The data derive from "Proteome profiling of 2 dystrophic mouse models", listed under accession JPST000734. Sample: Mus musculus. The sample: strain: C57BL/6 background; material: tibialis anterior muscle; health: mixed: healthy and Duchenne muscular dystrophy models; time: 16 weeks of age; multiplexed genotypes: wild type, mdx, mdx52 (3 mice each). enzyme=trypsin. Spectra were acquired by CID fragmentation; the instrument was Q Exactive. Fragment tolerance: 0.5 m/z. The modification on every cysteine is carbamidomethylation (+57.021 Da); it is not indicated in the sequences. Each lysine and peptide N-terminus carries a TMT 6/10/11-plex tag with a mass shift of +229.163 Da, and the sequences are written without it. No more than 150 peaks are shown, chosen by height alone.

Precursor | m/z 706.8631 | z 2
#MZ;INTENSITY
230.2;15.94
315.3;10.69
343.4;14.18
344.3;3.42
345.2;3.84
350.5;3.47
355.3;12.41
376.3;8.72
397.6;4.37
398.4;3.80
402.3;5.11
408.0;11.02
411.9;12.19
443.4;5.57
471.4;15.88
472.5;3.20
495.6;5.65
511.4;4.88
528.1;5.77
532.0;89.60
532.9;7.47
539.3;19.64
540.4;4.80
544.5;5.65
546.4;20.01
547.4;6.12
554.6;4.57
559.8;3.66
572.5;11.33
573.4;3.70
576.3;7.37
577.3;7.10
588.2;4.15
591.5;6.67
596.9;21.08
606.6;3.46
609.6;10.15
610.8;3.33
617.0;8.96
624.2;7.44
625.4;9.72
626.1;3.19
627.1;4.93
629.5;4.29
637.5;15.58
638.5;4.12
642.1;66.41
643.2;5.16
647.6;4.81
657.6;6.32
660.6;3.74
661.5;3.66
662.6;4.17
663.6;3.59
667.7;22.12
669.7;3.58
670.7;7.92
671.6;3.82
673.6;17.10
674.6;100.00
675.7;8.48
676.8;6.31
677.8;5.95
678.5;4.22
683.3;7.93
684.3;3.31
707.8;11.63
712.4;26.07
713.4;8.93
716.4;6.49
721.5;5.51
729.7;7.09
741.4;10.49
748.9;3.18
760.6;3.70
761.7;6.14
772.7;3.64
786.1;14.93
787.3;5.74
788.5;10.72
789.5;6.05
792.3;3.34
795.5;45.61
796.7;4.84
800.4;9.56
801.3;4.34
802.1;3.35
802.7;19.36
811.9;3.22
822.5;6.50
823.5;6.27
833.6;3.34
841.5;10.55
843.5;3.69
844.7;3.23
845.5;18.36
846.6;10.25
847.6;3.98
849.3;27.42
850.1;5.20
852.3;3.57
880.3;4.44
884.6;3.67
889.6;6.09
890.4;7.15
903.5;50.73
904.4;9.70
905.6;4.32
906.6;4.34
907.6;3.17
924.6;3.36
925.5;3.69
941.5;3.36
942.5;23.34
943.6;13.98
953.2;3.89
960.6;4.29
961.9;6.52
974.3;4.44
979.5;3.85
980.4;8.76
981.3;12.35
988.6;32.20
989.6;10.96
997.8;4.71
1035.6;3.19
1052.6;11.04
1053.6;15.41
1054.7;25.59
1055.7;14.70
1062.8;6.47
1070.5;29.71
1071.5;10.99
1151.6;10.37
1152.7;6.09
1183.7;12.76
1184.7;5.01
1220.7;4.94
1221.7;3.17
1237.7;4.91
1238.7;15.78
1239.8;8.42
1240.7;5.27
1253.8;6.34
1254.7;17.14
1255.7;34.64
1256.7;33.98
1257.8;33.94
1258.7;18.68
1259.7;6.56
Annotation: 315.3 = a1, 343.4 = b1, 443.4 = a2, 471.4 = b2, 472.5 = b2 iso1, 544.5 = a3, 572.5 = b3, 573.4 = b3 iso1, 625.4 = y5, 712.4 = y6, 713.4 = y6 iso1, 788.5 = b5, 789.5 = b5 iso1, 841.5 = y7, 845.5 = b6, 846.6 = b6 iso1, 925.5 = y8-NH3, 942.5 = y8, 943.6 = y8 iso1, 988.6 = b7, 989.6 = b7 iso1, 1070.5 = y9, 1071.5 = y9 iso1, 1151.6 = b8, 1152.7 = b8 iso1, 1220.7 = b9-H2O, 1238.7 = b9, 1239.8 = b9 iso1
Match: LQTESGE(me)YSR 0.90
Mods: methylation on E7; Formula: C57[13C]4H98N15[15N]O22; Monoisotopic mass: 1411.7146 Da; Bonds covered: 9 of 9